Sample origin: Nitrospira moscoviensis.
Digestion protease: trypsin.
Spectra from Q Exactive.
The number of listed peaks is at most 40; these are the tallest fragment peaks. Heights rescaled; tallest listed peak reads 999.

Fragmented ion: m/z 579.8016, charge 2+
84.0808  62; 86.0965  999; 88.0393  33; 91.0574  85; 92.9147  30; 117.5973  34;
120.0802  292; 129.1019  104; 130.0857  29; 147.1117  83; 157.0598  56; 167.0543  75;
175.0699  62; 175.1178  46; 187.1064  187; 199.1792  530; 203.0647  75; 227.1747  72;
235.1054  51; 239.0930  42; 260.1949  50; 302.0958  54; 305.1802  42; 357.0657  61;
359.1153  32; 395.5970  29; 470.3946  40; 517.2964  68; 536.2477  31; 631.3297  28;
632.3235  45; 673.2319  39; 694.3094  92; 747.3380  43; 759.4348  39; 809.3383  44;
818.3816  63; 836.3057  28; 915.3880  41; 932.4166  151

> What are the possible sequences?
* IINADDQELK, probability 99%

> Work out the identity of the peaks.
84.0808,imm(K-NH3)
86.0965,imm(L/I)
88.0393,imm(D)
129.1019,y_1-H2O
130.0857,y_1-NH3
147.1117,y_1
199.1792,a_2
227.1747,b_2
260.1949,y_2
302.0958,internal ADD
359.1153,internal DDQ
517.2964,y_4
632.3235,y_5
747.3380,y_6
818.3816,y_7
915.3880,y_8-NH3
932.4166,y_8

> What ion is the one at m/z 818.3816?
The signal at m/z 818.3816 corresponds to y_7, namely the last 7 residues (ADDQELK), charge 1+.

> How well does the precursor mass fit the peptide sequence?
From the calculated m/z, 579.8037, an error of -3.6 ppm follows.